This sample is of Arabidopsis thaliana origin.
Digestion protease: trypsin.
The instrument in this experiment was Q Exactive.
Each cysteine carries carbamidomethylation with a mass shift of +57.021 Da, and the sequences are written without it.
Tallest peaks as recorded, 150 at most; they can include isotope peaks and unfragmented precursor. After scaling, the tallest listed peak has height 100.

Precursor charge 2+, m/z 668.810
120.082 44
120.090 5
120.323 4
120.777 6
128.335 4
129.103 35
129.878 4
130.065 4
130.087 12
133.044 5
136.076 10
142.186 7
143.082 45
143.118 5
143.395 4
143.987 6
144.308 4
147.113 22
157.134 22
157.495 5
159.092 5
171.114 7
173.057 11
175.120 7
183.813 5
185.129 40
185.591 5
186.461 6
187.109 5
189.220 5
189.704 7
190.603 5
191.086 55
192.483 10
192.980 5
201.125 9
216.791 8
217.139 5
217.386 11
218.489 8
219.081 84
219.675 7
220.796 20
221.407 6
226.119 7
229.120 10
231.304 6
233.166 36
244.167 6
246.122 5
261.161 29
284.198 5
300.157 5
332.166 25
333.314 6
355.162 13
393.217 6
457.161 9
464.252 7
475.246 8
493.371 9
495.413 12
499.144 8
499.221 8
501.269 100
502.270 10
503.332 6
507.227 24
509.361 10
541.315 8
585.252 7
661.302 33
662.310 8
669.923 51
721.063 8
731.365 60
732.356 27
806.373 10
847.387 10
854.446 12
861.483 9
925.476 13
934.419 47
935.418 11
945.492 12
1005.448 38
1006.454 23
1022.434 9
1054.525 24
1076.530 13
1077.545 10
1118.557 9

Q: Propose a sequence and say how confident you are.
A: SMLASWCPQEK
Estimated probability: 0.99

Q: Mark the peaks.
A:
- 129.103: y1-H2O
- 130.087: y1-NH3
- 133.044: imm(C(cam))
- 147.113: y1
- 159.092: imm(W)
- 191.086: a2
- 219.081: b2
- 332.166: b3
- 355.162: internal PQE
- 501.269: y4
- 502.270: y4 iso1
- 661.302: y5
- 662.310: y5 iso1
- 847.387: y6
- 934.419: y7
- 935.418: y7 iso1
- 1005.448: y8
- 1006.454: y8 iso1